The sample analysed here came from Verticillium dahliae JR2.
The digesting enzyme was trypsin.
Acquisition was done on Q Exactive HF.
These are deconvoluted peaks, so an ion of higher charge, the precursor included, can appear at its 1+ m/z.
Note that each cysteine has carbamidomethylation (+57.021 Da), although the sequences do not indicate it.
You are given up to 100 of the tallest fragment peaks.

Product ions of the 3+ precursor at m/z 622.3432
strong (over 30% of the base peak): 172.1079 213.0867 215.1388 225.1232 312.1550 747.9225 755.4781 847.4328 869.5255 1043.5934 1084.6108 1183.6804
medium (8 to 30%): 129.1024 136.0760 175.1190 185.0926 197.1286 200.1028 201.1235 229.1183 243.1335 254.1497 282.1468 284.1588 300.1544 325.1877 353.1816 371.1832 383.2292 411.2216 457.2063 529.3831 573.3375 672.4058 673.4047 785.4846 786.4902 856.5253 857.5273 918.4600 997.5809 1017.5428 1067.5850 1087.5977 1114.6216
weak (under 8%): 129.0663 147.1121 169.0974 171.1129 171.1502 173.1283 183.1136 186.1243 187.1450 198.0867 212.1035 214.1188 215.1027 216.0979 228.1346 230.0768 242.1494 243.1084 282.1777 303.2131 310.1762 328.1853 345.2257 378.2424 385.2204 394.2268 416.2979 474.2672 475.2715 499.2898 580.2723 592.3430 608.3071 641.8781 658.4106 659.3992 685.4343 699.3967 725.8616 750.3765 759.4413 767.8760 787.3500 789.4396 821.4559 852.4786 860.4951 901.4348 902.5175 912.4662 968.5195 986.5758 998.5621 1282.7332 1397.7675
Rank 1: ELGAPDVVSQNPELLKR
Probability correct: 99%
Other candidates: n/a
Modifications: none
Error: +1.3 ppm
Observed mass: 1864.008 Da
Residues the ladder does not order: E1-L2, P12-E13
Matched peaks: 175.1190 is y1 +R | 303.2131 is y2 +K | 416.2979 is y3 +L | 529.3831 is y4 +L | 755.4781 is y6 +PE | 378.2424 is y6 2+ | 869.5255 is y7 +N | 997.5809 is y8 +Q | 499.2898 is y8 2+ | 1084.6108 is y9 +S | 1183.6804 is y10 +V | 592.3430 is y10 2+ | 641.8781 is y11 2+ +V | 1397.7675 is y12 +D | 699.3967 is y12 2+ | 747.9225 is y13 2+ +P | 243.1335 is b2 +EL | 300.1544 is b3 +G | 1067.5850 is y9-NH3 | 225.1232 is b2-H2O | 282.1468 is b3-H2O | 353.1816 is b4-H2O | 215.1388 is a2 | 242.1494 is int(LGA) | 312.1550 is int(PDV) | 411.2216 is int(PDVV)